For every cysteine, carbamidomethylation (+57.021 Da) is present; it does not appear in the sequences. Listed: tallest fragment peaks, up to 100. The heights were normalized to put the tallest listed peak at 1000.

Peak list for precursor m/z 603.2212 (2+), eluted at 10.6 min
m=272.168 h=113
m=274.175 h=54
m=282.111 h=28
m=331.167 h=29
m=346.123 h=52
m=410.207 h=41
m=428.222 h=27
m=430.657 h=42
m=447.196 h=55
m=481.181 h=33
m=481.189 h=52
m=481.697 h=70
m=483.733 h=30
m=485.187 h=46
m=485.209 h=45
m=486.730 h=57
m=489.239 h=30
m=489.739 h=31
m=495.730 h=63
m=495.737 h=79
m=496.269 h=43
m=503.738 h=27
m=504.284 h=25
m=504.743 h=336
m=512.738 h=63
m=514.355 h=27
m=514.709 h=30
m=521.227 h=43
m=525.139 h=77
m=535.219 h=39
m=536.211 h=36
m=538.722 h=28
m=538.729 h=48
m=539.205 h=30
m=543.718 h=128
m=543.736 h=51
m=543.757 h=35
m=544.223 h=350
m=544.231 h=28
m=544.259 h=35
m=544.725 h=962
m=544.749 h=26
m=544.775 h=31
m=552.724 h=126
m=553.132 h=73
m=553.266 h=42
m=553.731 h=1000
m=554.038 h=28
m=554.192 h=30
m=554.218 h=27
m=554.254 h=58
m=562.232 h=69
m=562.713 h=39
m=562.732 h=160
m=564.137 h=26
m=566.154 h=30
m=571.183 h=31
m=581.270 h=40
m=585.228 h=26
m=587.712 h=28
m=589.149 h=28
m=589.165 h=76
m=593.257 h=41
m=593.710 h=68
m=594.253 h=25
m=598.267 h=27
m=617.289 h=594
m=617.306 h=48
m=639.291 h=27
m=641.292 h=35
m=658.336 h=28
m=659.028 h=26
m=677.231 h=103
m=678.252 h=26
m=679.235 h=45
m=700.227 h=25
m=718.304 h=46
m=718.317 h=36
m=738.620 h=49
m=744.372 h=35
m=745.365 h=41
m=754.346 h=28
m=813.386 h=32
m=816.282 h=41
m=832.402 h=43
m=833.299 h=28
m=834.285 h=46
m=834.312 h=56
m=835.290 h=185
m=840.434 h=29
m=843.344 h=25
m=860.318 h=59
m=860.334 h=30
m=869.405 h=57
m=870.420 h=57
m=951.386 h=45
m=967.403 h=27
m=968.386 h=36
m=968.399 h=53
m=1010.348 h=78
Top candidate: EDTY[Phospho]PEESR [high]
PTMs: phosphorylation on Y4
Calculated monoisotopic mass: 1204.4285 Da
Explained intensity: 11%
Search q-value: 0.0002
Protein: Zinc finger CCCH domain-containing protein 13 (ZC3H13, Q5T200)
Species: Homo sapiens
Measured neutral mass: 1204.428 Da
Order taken from the database: E1-D2, P5-R9
Matched peaks:
| m/z | ion |
|---|---|
| 617.289 | y5 |
| 860.318 | y6 |
| 481.189 | y7^2+ |
| 346.123 | b3 |
| 430.657 | y6^2+ |
| 589.149 | b4 |

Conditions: The analysed material came from Homo sapiens. The sample: strain: HEK293T; material: cell lysate; extract: TiO2 phosphopeptide enrichment. Digestion of the proteins employed trypsin.